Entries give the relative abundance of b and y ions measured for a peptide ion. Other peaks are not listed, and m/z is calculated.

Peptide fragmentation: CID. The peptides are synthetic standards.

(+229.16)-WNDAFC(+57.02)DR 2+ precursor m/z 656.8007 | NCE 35
290.15 30 y2+
416.25 120 b1+
450.18 30 y3+
530.29 80 b2+
597.24 50 y4+
645.32 999 b3+
668.28 999 y5+
716.36 190 b4+
783.31 80 y6+
863.42 200 b5+
897.35 140 y7+
1023.46 60 b6+
1138.48 370 b7+

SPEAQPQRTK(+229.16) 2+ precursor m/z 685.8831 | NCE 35
314.13 50 b3+
376.28 120 y1+
385.17 60 b4+
429.77 430 y5++
477.32 110 y2+
493.80 50 y6++
513.23 110 b5+
529.32 999 y7++
593.84 150 y8++
610.28 30 b6+
633.42 50 y3+
642.37 230 y9++
738.34 10 b7+
761.48 20 y4+
858.54 460 y5+
894.44 50 b8+
986.59 80 y6+
995.49 40 b9+
1057.63 50 y7+
1186.67 50 y8+

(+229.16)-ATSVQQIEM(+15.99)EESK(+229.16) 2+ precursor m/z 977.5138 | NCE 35
301.21 110 b1+
376.28 430 y1+
402.26 250 b2+
463.31 589 y2+
489.29 430 b3+
555.78 30 y7++
588.36 689 b4+
592.35 519 y3+
619.81 30 y8++
716.41 589 b5+
721.39 200 y4+
827.41 30 y12++
844.47 989 b6+
868.43 480 y5+
957.56 999 b7+
997.47 370 y6+
1086.60 729 b8+
1110.56 300 y7+
1233.63 60 b9+
1238.61 310 y8+
1362.68 210 b10+
1366.67 180 y9+
1465.74 110 y10+
1491.72 320 b11+
1552.77 170 y11+
1578.75 130 b12+
1653.82 170 y12+

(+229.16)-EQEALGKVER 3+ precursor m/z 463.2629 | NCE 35
175.12 351 y1+
266.17 81 y4++
294.68 270 y5++
304.16 621 y2+
351.22 216 y6++
359.21 108 b1+
386.74 675 y7++
403.23 999 y3+
451.26 675 y8++
487.27 243 b2+
493.28 54 b7++
515.29 135 y9++
531.32 270 y4+
542.81 621 b8++
588.35 945 y5+
607.33 405 b9++
616.31 999 b3+
687.35 513 b4+
701.43 270 y6+
772.47 81 y7+
800.44 243 b5+
857.46 108 b6+

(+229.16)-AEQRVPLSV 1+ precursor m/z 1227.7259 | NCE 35
415.26 20 y4+
430.25 100 b2+
514.32 10 y5+
558.31 100 b3+
670.42 40 y6+
714.41 509 b4+
798.48 999 y7+
813.48 240 b5+
910.53 20 b6+
927.53 30 y8+
1023.61 90 b7+
1110.65 220 b8+

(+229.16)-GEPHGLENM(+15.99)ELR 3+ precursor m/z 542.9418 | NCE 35
175.12 34 y1+
287.19 23 b1+
288.20 170 y2+
325.68 204 b4++
339.67 11 y5++
354.19 261 b5++
410.73 102 b6++
416.23 999 b2+
417.25 125 y3+
475.25 170 b7++
489.24 45 y8++
513.29 114 b3+
532.27 45 b8++
557.77 45 y9++
564.28 23 y4+
606.30 851 y10++
650.35 114 b4+
670.31 340 b10++
678.32 102 y5+
726.85 34 b11++
807.37 125 y6+
920.45 45 y7+
977.47 227 y8+

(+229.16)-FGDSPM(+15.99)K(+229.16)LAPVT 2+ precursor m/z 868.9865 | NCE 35
316.19 20 y3+
377.24 30 b1+
387.22 10 y4+
434.26 20 b2+
549.29 709 b3+
551.33 30 y8++
619.34 60 b7++
636.32 70 b4+
675.88 260 b8++
680.87 120 y11++
711.40 999 b9++
733.37 10 b5+
759.92 90 b10++
809.46 509 b11++
857.57 20 y6+
1101.65 30 y8+
1188.69 290 y9+
1350.75 20 b8+
1360.73 20 y11+
1421.79 60 b9+

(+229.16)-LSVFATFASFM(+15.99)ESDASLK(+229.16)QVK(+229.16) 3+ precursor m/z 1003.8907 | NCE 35
376.28 285 y1+
529.35 285 b3+
616.41 999 y7++
676.42 285 b4+
717.44 143 y9++
747.46 285 b5+
848.51 143 b6+
960.66 285 y4+
972.53 428 y13++
1066.61 143 b8+
1132.11 143 y16++
1167.62 143 y17++
1268.16 143 b19++
1317.70 285 b20++
1334.21 143 y20++
1778.85 143 b14+

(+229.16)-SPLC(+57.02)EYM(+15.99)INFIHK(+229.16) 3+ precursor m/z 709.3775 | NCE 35
257.17 187 y2++
313.71 62 y3++
317.20 62 b1+
376.28 562 y1+
387.25 125 y4++
444.27 125 y5++
513.33 999 y2+
527.34 125 b3+
574.33 62 y7++
626.42 375 y3+
687.37 125 b4+
773.49 187 y4+
816.41 250 b5+
875.93 312 b12++
887.53 187 y5+
979.48 187 b6+
1126.51 125 b7+
1239.60 62 b8+

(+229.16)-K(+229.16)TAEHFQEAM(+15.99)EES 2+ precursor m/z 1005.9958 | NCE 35
586.85 87 b6++
587.43 130 b1+
650.87 348 b7++
688.48 43 b2+
715.40 565 b8++
750.91 739 b9++
759.51 87 b3+
824.43 348 b10++
888.56 739 b4+
953.47 999 b12++
1025.61 217 b5+
1123.44 130 y9+
1172.68 217 b6+
1300.74 130 b7+
1429.78 87 b8+
1500.82 43 b9+

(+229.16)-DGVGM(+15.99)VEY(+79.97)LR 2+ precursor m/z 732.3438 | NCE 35
288.20 40 y2+
345.20 869 b1+
402.22 130 b2+
453.69 20 y6++
501.29 360 b3+
531.23 330 y3+
531.74 50 y8++
558.31 140 b4+
560.25 20 y9++
660.28 999 y4+
705.34 200 b5+
759.34 150 y5+
804.41 150 b6+
906.38 70 y6+
933.45 270 b7+
963.40 270 y7+
1062.47 80 y8+
1119.49 729 y9+
1176.48 80 b8+
1289.57 180 b9+